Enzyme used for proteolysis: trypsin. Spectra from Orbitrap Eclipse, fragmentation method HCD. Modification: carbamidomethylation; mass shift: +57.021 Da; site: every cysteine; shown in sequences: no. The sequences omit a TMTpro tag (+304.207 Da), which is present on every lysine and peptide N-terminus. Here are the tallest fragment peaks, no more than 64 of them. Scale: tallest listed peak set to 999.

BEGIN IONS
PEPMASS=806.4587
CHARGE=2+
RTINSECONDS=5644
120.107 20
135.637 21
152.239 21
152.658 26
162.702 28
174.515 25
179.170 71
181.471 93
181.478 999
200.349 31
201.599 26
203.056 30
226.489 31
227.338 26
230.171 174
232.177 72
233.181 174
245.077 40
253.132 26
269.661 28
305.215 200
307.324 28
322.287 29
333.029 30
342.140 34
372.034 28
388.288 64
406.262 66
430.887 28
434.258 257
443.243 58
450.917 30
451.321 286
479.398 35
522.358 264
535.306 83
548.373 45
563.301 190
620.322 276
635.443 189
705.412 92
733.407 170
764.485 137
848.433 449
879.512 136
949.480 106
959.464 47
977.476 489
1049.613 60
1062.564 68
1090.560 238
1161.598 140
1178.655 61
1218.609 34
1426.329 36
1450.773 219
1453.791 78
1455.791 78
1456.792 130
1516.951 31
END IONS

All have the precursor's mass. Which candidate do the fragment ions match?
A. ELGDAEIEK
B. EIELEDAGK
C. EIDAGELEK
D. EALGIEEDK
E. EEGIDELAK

Answer: E
Matched b and y ions per candidate: 4 for A, 4 for B, 6 for C, 4 for D and 15 for E.

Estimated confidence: confident
Peaks accounted for: int. DE 245.08, cleaved tag 305.22, a1+ 406.26, b1+ 434.26, y1+ 451.32, y2+ 522.36, a2+ 535.31, b2+ 563.30, b3+ 620.32, y3+ 635.44, a4+ 705.41, b4+ 733.41, y4+ 764.49, b5+ 848.43, y5+ 879.51, a6+ 949.48, b6-H2O+ 959.46, b6+ 977.48, y7+ 1049.61, a7+ 1062.56, b7+ 1090.56, b8+ 1161.60, y8+ 1178.66